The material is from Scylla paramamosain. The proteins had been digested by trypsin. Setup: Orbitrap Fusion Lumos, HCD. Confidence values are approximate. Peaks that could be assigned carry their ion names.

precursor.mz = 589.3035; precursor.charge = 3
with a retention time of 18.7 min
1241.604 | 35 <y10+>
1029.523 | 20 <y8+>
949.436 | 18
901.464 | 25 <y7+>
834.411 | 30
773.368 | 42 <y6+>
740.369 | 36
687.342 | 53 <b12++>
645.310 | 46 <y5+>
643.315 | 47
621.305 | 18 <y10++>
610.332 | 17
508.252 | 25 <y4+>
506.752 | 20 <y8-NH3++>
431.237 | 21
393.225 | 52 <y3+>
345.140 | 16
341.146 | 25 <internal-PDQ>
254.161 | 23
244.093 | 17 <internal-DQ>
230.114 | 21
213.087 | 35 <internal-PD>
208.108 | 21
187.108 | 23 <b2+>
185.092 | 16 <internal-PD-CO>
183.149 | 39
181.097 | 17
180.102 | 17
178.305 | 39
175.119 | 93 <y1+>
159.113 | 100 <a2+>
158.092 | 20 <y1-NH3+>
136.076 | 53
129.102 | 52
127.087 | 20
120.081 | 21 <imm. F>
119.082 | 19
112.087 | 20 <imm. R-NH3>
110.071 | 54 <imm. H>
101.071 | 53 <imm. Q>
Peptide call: SVQPIPDQKQHDAFR (almost certain, 99%)
Modified residues: none
Calculated monoisotopic mass: 1764.8907 Da
Precursor error: -1.2 ppm
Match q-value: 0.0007
Species: Scylla paramamosain
Order not shown by the fragments: S1-V2, Q3-I5, P6-D7, A13-F14